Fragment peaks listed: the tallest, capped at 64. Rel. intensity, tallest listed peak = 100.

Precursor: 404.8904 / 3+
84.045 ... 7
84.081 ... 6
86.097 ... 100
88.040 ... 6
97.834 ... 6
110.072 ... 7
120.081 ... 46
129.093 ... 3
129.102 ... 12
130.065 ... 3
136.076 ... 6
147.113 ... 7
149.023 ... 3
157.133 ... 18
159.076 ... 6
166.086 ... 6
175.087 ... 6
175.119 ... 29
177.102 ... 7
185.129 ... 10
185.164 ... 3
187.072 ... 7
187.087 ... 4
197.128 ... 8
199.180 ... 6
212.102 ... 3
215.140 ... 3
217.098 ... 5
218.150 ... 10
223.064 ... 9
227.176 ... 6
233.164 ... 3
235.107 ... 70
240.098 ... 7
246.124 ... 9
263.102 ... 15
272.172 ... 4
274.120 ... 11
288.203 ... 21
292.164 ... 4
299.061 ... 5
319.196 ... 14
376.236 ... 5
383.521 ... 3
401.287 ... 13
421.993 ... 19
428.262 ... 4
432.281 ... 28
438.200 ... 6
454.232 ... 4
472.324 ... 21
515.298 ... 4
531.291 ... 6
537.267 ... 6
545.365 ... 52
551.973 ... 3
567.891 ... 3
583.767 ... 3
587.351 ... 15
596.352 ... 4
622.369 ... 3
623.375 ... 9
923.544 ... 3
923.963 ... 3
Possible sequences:
- VPDAATADALIR (confidence 99%)
Mods: none | Formula: C52H89N15O18 | Error: -1.3 ppm | Matched intensity: 30% | Bonds covered: 7 of 11 | Residues the ladder does not order: V1-P2, D3-A5, T6-A7
Ion assignments: 86.10: imm. L/I; 175.12: y1; 472.32: y4; 288.20: y2; 587.35: y5; 401.29: y3; 197.13: b2; 88.04: imm. D; 537.27: b6-18; 454.23: b5

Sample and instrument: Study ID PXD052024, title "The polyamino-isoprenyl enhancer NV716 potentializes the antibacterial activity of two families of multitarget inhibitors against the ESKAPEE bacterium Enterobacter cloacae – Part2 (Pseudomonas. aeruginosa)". This sample is of Pseudomonas aeruginosa BWHPSA046 origin. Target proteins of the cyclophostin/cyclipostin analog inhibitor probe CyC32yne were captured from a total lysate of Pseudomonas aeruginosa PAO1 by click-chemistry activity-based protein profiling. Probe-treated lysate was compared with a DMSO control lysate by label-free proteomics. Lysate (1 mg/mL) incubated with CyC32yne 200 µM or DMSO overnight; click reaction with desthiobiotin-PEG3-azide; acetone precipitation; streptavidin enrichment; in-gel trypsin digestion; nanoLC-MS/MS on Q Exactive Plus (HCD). Sample details: strain: PAO1; material: total cell lysate; extract: streptavidin enrichment of desthiobiotin-clicked proteins. For digestion, trypsin was used. Data were collected on Q Exactive Plus. Fragment m/z values are singly charged equivalents where a charge could be assigned, and as recorded otherwise.